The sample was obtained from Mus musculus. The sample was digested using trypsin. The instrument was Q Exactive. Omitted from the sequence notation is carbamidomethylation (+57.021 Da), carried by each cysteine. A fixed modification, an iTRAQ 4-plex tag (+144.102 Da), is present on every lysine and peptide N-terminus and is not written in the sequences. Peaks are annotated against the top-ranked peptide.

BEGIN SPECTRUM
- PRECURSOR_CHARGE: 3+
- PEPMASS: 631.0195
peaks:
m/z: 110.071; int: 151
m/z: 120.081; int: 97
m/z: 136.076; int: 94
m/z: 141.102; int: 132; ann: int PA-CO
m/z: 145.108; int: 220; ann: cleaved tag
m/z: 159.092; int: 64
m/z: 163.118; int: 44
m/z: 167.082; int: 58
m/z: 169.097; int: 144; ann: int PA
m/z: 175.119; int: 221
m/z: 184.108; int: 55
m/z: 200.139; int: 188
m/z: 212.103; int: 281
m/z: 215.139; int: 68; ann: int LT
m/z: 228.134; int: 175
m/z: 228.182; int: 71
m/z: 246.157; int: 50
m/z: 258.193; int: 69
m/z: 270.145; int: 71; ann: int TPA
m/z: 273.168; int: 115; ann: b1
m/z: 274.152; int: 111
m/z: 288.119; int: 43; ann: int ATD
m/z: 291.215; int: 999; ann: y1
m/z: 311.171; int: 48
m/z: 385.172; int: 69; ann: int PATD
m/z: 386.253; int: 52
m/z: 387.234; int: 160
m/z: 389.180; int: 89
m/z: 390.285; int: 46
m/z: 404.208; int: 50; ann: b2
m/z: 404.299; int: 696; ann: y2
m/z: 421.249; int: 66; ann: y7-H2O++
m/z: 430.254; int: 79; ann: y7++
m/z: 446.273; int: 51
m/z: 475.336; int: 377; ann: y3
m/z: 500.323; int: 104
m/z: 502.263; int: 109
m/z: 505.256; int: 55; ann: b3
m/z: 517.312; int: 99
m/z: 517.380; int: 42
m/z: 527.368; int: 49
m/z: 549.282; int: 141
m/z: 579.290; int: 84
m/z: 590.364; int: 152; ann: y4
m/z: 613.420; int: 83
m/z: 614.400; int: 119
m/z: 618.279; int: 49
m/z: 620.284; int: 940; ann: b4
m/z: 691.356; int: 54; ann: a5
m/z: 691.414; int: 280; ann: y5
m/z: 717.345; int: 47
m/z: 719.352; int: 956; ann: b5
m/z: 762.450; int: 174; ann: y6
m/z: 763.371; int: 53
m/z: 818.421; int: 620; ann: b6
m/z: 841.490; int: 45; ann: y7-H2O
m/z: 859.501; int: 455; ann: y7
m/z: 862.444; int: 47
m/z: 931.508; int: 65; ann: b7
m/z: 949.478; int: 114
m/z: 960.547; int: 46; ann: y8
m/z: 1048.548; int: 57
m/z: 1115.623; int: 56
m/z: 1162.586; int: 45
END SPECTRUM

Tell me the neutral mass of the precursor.
Evaluating 3 × (m/z − 1.00728) gives 1890.037 Da.

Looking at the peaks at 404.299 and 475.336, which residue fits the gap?
A gap of 71.037 fits alanine (A), residue mass 71.037.

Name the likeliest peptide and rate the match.
QMTDVVLTPATDALK, probability 0.99

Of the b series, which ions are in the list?
b1, b2, b3, b4, b5, b6 and b7.

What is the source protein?
Nuclear pore complex protein Nup93 (Nup93, Q8BJ71), residues 229 to 243.

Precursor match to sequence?
Calculation gives m/z 631.0198, hence an error of -0.5 ppm.

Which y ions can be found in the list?
y1, y2, y3, y4, y5, y6, y7 and y8.